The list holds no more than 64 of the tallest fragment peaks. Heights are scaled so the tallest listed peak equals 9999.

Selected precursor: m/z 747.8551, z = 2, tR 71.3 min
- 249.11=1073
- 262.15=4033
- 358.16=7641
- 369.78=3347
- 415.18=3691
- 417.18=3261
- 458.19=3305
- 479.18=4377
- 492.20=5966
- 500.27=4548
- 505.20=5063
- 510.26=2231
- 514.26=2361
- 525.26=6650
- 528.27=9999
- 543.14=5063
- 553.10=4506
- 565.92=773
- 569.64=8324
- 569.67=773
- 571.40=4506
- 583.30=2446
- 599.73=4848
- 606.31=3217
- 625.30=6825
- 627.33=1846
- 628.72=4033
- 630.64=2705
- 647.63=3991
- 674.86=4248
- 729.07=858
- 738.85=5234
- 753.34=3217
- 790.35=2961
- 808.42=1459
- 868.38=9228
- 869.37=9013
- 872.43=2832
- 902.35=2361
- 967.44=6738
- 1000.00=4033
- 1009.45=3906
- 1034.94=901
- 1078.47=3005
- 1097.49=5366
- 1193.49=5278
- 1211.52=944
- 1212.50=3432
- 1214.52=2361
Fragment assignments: 262.15 (y2+), 358.16 (IDE internal), 458.19 (VDQD internal), 500.27 (a5+), 510.26 (y4+), 528.27 (b5+), 625.30 (y5+), 627.33 (b6+), 738.85 (parent-H2O++), 753.34 (y6+), 868.38 (y7+), 967.44 (y8+), 1078.47 (y9-H2O+), 1193.49 (y10-H2O+), 1211.52 (y10+)
Candidate: GLIDEVDQDFTSR (confident, 99%)
Formula: C63H99N17O25
Monoisotopic mass: 1493.6998 Da
Mass error: -2.8 ppm
Matched intensity: 37%
Cleavages seen: 7 of 12
Protein: Fibrinogen alpha chain (FGA, P02672)
Residues: 75-87
Protein's organism: Bos taurus
Precursor neutral mass: 1493.696 Da
Order not shown by the fragments: G1-I3, D4-E5, F10-T11, S12-R13

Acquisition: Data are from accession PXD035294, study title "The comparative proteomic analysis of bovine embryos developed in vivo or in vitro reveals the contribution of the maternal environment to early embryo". Derived from Bos taurus. Sample conditions: material: pool of 4 embryos; time: 8-12 cell stage. Proteins were subjected to digestion with trypsin. Run on timsTOF.